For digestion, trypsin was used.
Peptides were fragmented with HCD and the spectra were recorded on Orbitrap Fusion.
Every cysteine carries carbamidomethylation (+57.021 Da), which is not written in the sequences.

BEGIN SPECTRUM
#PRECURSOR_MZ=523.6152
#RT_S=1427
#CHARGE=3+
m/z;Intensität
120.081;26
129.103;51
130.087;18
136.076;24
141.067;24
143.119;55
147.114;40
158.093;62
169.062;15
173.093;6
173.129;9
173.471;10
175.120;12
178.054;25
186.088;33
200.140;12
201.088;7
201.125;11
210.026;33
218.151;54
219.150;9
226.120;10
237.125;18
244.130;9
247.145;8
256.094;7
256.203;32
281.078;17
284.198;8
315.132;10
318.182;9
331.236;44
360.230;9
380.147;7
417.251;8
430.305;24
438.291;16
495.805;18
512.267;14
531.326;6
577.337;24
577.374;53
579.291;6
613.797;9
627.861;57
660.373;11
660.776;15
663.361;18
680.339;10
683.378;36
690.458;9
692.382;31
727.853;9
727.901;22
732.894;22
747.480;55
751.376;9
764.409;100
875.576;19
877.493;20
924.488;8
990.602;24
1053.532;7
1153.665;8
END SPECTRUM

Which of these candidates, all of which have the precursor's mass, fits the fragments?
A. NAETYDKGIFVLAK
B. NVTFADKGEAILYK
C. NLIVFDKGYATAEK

Choose A, NAETYDKGIFVLAK. Number of matched b and y ions: 18 for A, 2 for B and 2 for C.

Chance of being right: 99%
Fragment matches: immonium F (120.081) | y1-18 (129.103) | y1-17 (130.087) | immonium Y (136.076) | y1 (147.114) | a2 (158.093) | b2-17 (169.062) | int AE-28 (173.093) | b2 (186.088) | y2-18 (200.140) | int AE (201.088) | y2-17 (201.125) | y2 (218.151) | int FV-28 (219.150) | int DK (244.130) | int FV (247.145) | int VLA (284.198) | b3 (315.132) | int GIF (318.182) | y3 (331.236) | int IFV (360.230) | int TYD (380.147) | int GIFV (417.251) | y4 (430.305) | y8^2 (438.291) | y9^2 (495.805) | y10^2 (577.337) | y5 (577.374) | y11^2 (627.861) | y12-18^2 (683.378) | y6 (690.458) | y12^2 (692.382) | y13^2 (727.901) | y7 (747.480) | y8 (875.576) | y9 (990.602) | y10 (1153.665)